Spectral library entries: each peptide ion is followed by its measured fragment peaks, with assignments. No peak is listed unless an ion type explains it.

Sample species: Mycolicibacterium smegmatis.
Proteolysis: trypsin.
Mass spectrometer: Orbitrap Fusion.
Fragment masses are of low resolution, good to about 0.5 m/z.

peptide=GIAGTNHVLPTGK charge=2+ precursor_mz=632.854
129.14 83 y1-18
143.17 100 a2
147.14 44 y1
171.06 57 b2
186.12 42 y2-18
204.17 45 y2
242.16 22 b3
288.20 30 y3-17
305.13 24 y3
384.21 31 y4-18
402.27 87 y4
403.25 26 y4 M+1
512.29 30 y10^2+
515.42 38 y5
548.01 33 y11^2+
614.34 90 y6
750.36 32 b8
1023.66 22 y10
1094.58 28 y11
ID confidence: secure

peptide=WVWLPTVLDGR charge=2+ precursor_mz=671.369
157.15 7 y1-18
175.15 9 y1
215.11 4 y2-17
232.17 36 y2
258.13 62 a2
286.15 43 b2
379.32 10 y7^2+
427.24 12 y8-18^2+ or y8-17^2+
454.18 4 b3-18
460.27 5 y4
472.24 16 b3
559.40 4 y5
585.36 7 b4
660.46 9 y6
739.32 4 y7-18
740.37 5 y7-17
757.43 100 y7
758.44 19 y7 M+1
870.51 22 y8
871.54 7 y8 M+1
1056.59 58 y9
1057.54 19 y9 M+1
1155.59 5 y10
1156.62 4 y10 M+1
ID confidence: secure

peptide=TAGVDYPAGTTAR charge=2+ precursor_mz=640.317
136.05 9 Y immonium
145.14 36 a2
157.12 7 y1-18
173.08 28 b2
175.10 10 y1
212.17 4 b3-18
230.11 42 b3
301.24 15 a4
337.36 10 y7^2+
416.22 2 a5
426.28 3 b5-18
444.13 4 b5
488.28 3 y5-17
505.14 6 y5
506.16 2 y5 M+1
576.33 10 y6
577.22 2 y6 M+1
655.39 4 y7-18
656.44 6 y7-17
673.38 100 y7
674.35 20 y7 M+1
818.48 3 y8-18
836.46 46 y8
837.42 12 y8 M+1
951.52 49 y9
952.47 15 y9 M+1
1050.60 4 y10
1107.57 21 y11
1108.54 8 y11 M+1
ID confidence: secure

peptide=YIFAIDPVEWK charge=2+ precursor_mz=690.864
129.13 100 y1-18
249.21 88 a2
277.15 37 b2
333.21 20 y2
396.24 63 a3
424.25 31 b3
658.36 72 y5
773.32 30 y6
1030.62 21 b9-18
1104.61 57 y9
1105.67 23 y9 M+1
ID confidence: secure